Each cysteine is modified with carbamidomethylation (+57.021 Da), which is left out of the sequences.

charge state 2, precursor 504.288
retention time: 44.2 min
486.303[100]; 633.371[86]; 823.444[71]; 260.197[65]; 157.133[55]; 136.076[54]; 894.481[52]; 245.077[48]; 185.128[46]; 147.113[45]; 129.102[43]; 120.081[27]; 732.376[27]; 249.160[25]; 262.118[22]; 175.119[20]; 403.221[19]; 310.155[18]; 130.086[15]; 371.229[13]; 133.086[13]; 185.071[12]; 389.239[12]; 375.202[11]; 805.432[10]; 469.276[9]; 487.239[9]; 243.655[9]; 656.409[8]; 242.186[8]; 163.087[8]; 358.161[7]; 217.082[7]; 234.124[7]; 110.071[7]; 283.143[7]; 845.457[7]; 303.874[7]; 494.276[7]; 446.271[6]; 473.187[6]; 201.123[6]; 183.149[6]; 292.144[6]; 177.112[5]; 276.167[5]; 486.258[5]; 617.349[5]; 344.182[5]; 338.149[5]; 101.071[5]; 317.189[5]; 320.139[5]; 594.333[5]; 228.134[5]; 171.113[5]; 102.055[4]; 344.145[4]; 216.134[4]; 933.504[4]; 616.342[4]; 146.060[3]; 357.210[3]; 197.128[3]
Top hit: LAW[Trp->Kynurenin]FPLTR [90%]
Matched intensity: 51%; Backbone bonds with an ion: 6 of 7; Protein: Dysferlin (DYSF, O75923); Residues: 1255-1262; Neutral mass: 1006.561 Da
Assigned peaks:
486.303[100] "y4"; 633.371[86] "y5"; 823.444[71] "y6"; 260.197[65] "?"; 157.133[55] "a2"; 136.076[54] "?"; 894.481[52] "y7"; 245.077[48] "?"; 185.128[46] "b2"; 147.113[45] "?"; 129.102[43] "?"; 120.081[27] "imm. F"; 732.376[27] "?"; 249.160[25] "?"; 262.118[22] "int AW[Trp->Kynurenin]"; 175.119[20] "y1"; 403.221[19] "y6-H2O^2"; 310.155[18] "int W[Trp->Kynurenin]F-CO"; 130.086[15] "?"; 371.229[13] "?"; 133.086[13] "?"; 185.071[12] "?"; 389.239[12] "?"; 375.202[11] "b3"; 805.432[10] "y6-H2O"; 469.276[9] "y4-NH3"; 487.239[9] "?"; 243.655[9] "y4^2"; 656.409[8] "?"; 242.186[8] "?"; 163.087[8] "?"; 358.161[7] "?"; 217.082[7] "?"; 234.124[7] "int AW[Trp->Kynurenin]-CO"; 110.071[7] "?"; 283.143[7] "?"; 845.457[7] "?"; 303.874[7] "?"; 494.276[7] "?"; 446.271[6] "?"; 473.187[6] "?"; 201.123[6] "?"; 183.149[6] "?"; 292.144[6] "?"; 177.112[5] "?"; 276.167[5] "y2"; 486.258[5] "?"; 617.349[5] "?"; 344.182[5] "?"; 338.149[5] "int W[Trp->Kynurenin]F"; 101.071[5] "?"; 317.189[5] "y5^2"; 320.139[5] "?"; 594.333[5] "?"; 228.134[5] "?"; 171.113[5] "?"; 102.055[4] "?"; 344.145[4] "?"; 216.134[4] "?"; 933.504[4] "?"; 616.342[4] "y5-NH3"; 146.060[3] "?"; 357.210[3] "?"; 197.128[3] "?"

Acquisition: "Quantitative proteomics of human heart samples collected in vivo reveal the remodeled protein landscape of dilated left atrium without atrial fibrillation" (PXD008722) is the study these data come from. The sample was taken from Homo sapiens. Recorded for this sample: material: right atrium biopsy; clinical group: mitral valve regurgitation; fraction: 7. Digestion was done with trypsin. The peptide ions were fragmented by HCD; the mass spectrometer was Q Exactive.